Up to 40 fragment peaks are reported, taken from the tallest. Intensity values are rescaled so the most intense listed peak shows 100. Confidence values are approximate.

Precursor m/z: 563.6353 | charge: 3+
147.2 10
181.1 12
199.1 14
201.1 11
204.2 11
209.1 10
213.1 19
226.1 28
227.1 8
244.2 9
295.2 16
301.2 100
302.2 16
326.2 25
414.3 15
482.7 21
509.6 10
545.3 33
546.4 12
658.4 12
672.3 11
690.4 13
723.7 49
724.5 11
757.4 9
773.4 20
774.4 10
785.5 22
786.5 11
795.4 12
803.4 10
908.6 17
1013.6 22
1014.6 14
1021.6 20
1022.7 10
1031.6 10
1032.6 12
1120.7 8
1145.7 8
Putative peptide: ENPDLVLLDIMLPGK + a sodium ion in place of a proton (+21.982 Da) (site open)
ID confidence: high, 90%
Measured neutral mass: 1687.884 Da
Annotation:
- y_1, 147.2
- y_2, 204.2
- b_2-H2O, 226.1
- b_2, 244.2
- y_3, 301.2
- y_4, 414.3
- y_5, 545.3
- y_5 13C, 546.4
- y_6, 658.4
- y_13++, 723.7
- y_7, 795.4
- y_8, 908.6
- y_9, 1021.6
- y_9 13C, 1022.7
- b_9, 1031.6
- y_10, 1120.7

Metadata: Enzyme: trypsin. Instrument: Orbitrap Fusion (fragmentation by HCD). Fragment m/z values are accurate only to about 0.5.